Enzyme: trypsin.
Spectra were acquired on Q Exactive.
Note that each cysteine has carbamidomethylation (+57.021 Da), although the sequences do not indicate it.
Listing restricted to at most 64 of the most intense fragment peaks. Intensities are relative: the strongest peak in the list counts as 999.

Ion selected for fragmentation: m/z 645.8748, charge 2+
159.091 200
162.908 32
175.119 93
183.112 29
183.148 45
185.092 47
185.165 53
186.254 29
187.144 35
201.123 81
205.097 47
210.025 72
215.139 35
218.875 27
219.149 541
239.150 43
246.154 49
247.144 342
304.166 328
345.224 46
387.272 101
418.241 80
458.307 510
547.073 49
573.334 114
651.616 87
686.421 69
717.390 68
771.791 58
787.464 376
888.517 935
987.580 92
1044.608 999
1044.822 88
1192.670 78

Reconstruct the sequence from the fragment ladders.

The neutral mass is 1289.735 Da for the 2+ precursor at m/z 645.8748.

y series, read from the C-terminus, starting from water plus a proton (19.018):
y2 246.154: +227.136 = maybe A + R, or L/I + N, or Q + V; order not shown
y3 345.224: +99.070 = V
y4 458.307: +113.083 = L/I
y5 573.334: +115.027 = D
y6 686.421: +113.087 = L/I
y7 787.464: +101.043 = T
y8 888.517: +101.053 = T
y9 987.580: +99.063 = V
y10 1044.608: +57.028 = G
Intact peptide (MH+) less the final y ion: 246.13 = maybe F + V; order not shown

From a start of one proton (1.007), the b ions read from the N-terminal end:
b2 247.144: +246.137 = maybe F + V; order not shown
b3 304.166: +57.022 = G

From these steps alone: [246.137 Da]GVTTLDLV[227.136 Da]. Leu and Ile weigh the same, so both are written L.

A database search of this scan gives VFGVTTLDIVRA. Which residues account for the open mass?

246.137 = VF (calculated 246.137)
227.136 = RA (calculated 227.138)
The whole peptide comes to 1289.734 Da, against 1289.735 measured.

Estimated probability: 0.99
Assignments:
246.154	y2
345.224	y3
458.307	y4
573.334	y5
686.421	y6
787.464	y7
888.517	y8
987.580	y9
1044.608	y10
247.144	b2
304.166	b3
219.149	a2
183.112	VT-H2O internal
187.144	TL-CO internal
201.123	VT internal
205.097	FG internal
215.139	TL internal